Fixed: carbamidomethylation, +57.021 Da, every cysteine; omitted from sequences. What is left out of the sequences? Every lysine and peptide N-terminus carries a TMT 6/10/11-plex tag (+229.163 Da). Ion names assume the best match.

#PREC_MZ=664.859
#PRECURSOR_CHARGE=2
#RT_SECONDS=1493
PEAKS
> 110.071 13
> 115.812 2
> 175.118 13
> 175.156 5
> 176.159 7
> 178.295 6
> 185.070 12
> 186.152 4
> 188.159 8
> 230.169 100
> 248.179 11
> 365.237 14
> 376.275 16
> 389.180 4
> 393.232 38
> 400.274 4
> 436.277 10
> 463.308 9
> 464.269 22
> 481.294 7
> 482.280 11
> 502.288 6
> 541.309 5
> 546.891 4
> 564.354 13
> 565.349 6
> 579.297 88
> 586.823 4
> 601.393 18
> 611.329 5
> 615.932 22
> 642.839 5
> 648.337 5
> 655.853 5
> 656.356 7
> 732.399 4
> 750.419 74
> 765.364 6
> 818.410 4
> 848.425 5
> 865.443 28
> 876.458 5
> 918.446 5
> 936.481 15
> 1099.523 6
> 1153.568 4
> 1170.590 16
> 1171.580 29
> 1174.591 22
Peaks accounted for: 376.275 y1, 463.308 y2, 564.354 y3, 750.419 y5, 865.443 y6, 936.481 y7, 393.232 b1, 464.269 b2, 579.297 b3, 765.364 b5, 848.425 y6-NH3, 365.237 a1, 436.277 a2, 655.853 p-H2O^2+, 230.169 intact tag, 656.356 p-H2O^2+ isotope
Candidate: YAN[+0.9840]GETSK
Conf.: 99%
Calculated mass: 1327.7025 Da | Intensity explained: 61% | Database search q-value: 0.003 | Observed mass: 1327.703 Da | Order taken from the database: G4-E5

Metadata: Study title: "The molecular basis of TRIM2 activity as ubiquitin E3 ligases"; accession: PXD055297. The study's record names Homo sapiens and Mus musculus. Lysis, reduction/alkylation, SP3 trypsin digestion, TMT isobaric labelling, pooling, offline high pH reversed-phase fractionation; nanoLC C18 with DDA on Orbitrap Fusion Lumos, positive mode. Experimental condition: method: TMT isobaric labelling, high pH reversed-phase fractionation, nanoLC-MS/MS DDA; fraction: fraction 7. Proteins were digested with trypsin. Ions fragmented via HCD.